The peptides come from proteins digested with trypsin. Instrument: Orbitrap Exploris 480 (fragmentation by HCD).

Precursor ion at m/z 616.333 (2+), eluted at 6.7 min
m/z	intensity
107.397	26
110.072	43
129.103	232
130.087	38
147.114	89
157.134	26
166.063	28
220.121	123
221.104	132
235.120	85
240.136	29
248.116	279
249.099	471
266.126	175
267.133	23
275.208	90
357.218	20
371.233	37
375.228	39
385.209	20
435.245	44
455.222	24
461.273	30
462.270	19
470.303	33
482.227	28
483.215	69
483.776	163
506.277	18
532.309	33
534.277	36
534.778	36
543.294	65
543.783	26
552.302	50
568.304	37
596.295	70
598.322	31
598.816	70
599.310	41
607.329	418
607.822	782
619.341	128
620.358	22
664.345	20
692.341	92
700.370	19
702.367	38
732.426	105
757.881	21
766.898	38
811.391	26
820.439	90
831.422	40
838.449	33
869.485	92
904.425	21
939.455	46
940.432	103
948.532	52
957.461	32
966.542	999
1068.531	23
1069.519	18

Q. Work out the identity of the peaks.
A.
147.11,y1
275.21,y2
461.27,y4
532.31,y5
619.34,y6
732.43,y7
869.49,y8
435.25,y8 2+
966.54,y9
483.78,y9 2+
552.30,y10 2+
266.13,b2
957.46,b9
129.10,y1-H2O
130.09,y1-NH3
948.53,y9-H2O
543.29,y10-H2O 2+
543.78,y10-NH3 2+
248.12,b2-H2O
249.10,b2-NH3
482.23,b4-H2O
483.22,b4-NH3
596.30,b5-NH3
811.39,b8-NH3
939.46,b9-H2O
940.43,b9-NH3
1068.53,b10-NH3
534.28,b10-H2O 2+
607.33,parent-H2O 2+
607.82,parent-NH3 2+
235.12,int(HP)
506.28,int(PHISA)
110.07,Imm-H
534.78,b10-H2O 2+ isotope

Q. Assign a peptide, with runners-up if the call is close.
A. QHPHISAGEKK
Confidence: firm, 99%
Other candidates: none

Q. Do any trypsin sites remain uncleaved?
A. The count is 1, after K10.

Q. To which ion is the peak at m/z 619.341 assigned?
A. The peak at m/z 619.341 is the ion y6, which here means the last 6 residues (SAGEKK), charge 1+.

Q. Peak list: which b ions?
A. b2 and b9.